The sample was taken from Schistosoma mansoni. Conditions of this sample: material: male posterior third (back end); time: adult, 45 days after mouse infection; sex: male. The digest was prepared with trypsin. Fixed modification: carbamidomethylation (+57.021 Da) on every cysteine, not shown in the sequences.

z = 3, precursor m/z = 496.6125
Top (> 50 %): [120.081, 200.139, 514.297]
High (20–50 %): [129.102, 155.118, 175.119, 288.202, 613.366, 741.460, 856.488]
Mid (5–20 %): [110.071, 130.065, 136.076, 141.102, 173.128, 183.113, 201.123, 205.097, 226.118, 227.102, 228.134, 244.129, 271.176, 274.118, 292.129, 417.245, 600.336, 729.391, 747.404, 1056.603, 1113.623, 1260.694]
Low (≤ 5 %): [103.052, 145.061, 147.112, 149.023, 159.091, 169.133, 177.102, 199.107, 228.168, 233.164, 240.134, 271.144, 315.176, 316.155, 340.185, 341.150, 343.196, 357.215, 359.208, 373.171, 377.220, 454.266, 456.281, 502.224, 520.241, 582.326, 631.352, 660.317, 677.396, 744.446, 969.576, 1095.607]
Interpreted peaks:
  120.081 immonium F
  145.061 int GS
  173.128 int SL-CO
  175.119 y1
  177.102 int FG-CO
  183.113 int SL-H2O
  199.107 int PE-CO
  200.139 a2
  201.123 int SL
  205.097 int FG
  227.102 int PE
  228.134 b2
  228.168 int KV
  244.129 int DK
  271.176 y2-NH3
  274.118 int FGS-H2O
  288.202 y2
  292.129 int FGS
  340.185 int PEL
  343.196 int DKV
  357.215 int LDK
  373.171 int GSLD
  417.245 y3
  454.266 int KVPE
  456.281 int LDKV
  502.224 b5-NH3
  514.297 y4
  613.366 y5
  741.460 y6
  856.488 y7
  969.576 y8
  1056.603 y9
  1095.607 y10-H2O
  1113.623 y10
  1260.694 y11
Candidate peptides:
#1 NIFGSLDKVPELR | 0.99
PTMs: none; Molecular formula: C67H110N18O20; Calculated monoisotopic mass: 1486.8144 Da; Taxon: Schistosoma mansoni; Measured neutral mass: 1486.816 Da; Order not shown by the fragments: N1-I2